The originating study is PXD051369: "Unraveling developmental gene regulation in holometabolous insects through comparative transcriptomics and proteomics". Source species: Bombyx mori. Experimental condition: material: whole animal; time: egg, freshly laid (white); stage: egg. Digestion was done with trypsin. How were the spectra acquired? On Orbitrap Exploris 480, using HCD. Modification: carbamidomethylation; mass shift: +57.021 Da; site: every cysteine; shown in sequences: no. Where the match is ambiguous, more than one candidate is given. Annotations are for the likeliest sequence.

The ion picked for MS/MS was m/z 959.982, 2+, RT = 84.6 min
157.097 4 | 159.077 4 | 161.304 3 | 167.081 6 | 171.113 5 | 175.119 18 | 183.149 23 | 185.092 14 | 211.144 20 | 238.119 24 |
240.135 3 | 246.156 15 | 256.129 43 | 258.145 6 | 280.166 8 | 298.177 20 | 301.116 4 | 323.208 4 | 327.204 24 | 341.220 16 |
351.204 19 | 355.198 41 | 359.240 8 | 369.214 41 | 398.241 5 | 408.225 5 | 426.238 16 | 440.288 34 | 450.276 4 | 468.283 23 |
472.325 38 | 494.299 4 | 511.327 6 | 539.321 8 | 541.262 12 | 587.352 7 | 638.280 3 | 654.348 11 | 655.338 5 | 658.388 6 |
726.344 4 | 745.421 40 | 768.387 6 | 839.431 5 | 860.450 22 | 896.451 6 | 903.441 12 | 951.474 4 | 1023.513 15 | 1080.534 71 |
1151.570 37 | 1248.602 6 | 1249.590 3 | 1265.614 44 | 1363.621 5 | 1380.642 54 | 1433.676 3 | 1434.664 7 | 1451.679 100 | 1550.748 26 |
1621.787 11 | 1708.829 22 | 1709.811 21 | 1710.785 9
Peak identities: y1 175.119, y2 246.156, y3 359.240, y4 472.325, y5 587.352, y6 658.388, y7 745.421, y8 860.450, y9 1023.513, y10 1080.534, y11 1151.570, y12 1265.614, y13 1380.642, y14 1451.679, y14(2+) 726.344, y15 1550.748, y16 1621.787, y17 1708.829, y18(2+) 903.441, b2 211.144, b3 298.177, b4 369.214, b5 468.283, b6 539.321, b7 654.348, b8 768.387, b9 839.431, b10 896.451, y13-17 1363.621, y14-18 1433.676, y14-17 1434.664, b3-18 280.166, b4-18 351.204, b5-18 450.276, a2 183.149, a4 341.220, a5 440.288, a6 511.327, prec-17(2+) 951.474, int. PS-28 157.097, int. SA 159.077, int. PS-18 167.081, int. AV 171.113, int. PS 185.092, int. PSA-18 238.119, int. SAV-18 240.135, int. PSA 256.129, int. SAV 258.145, int. ADN 301.116, int. PSAV 355.198, int. PSAVA 426.238, int. PSAVAD 541.262
Best candidate: LPSAVADNAGYDSADLIAR, 99%
Elemental formula: C82H131N23O30
Calculated mass: 1917.9432 Da
Matched intensity: 92%
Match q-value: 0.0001
Source protein: T-complex protein 1 subunit beta (Q2F6C2)
Position in protein: 447-465
Residues the ladder does not order: none